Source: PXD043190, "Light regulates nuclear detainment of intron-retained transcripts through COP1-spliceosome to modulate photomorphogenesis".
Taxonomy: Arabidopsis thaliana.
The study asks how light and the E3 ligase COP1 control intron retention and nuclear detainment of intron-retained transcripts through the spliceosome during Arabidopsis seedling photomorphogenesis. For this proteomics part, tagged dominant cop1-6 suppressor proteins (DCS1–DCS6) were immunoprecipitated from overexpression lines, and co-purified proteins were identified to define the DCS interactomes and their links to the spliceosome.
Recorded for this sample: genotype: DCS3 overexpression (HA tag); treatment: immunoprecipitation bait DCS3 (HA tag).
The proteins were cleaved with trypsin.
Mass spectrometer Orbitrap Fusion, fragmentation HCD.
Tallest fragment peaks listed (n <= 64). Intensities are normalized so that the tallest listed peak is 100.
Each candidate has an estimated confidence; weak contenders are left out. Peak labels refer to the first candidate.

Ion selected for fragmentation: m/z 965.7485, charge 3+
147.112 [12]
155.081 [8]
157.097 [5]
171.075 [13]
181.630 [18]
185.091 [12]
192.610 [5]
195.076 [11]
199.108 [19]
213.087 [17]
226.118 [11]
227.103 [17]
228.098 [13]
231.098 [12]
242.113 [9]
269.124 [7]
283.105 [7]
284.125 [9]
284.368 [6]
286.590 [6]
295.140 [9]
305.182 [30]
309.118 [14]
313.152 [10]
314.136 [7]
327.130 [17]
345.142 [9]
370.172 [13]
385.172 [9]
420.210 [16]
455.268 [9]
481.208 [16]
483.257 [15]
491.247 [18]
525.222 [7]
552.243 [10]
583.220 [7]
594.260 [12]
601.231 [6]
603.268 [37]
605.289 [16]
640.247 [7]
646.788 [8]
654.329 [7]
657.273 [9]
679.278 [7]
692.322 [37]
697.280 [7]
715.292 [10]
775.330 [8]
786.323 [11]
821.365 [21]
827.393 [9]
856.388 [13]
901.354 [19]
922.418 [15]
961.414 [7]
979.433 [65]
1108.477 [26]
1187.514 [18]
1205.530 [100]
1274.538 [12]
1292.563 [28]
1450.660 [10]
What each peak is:
147.112 y1 +K
305.182 y3 +GT
420.210 y4 +D
491.247 y5 +A
605.289 y6 +N
692.322 y7 +S
821.365 y8 +E
922.418 y9 +T
979.433 y10 +G
1108.477 y11 +E
1205.530 y12 +P
603.268 y12 2+
1292.563 y13 +S
646.788 y13 2+
231.098 b2 +ET
345.142 b3 +N
827.393 b9
961.414 y10-H2O
1187.514 y12-H2O
594.260 y12-H2O 2+
213.087 b2-H2O
327.130 b3-H2O
481.208 b5-H2O
552.243 b6-H2O
697.280 b8-NH3
155.081 internal PG
157.097 internal SP-CO
185.091 internal SP
199.108 internal PE-CO
226.118 internal PGA
227.103 internal PE
269.124 internal NPG
284.125 internal PEG
295.140 internal TNP-H2O
313.152 internal TNP
314.136 internal SPE
370.172 internal TNPG
385.172 internal PEGT
483.257 internal PGASGI
Proposed peptide: ETNPGASGIGNSDGSTGTSPEGTESNADGTK
Estimated confidence: 0.99
Alternative assignments: none in contention
PTMs: none
Intensity explained: 75%
Precursor neutral mass: 2894.224 Da
Order not fixed by the main ion series: E1-T2, P4-I9, G10-T18, G29-T30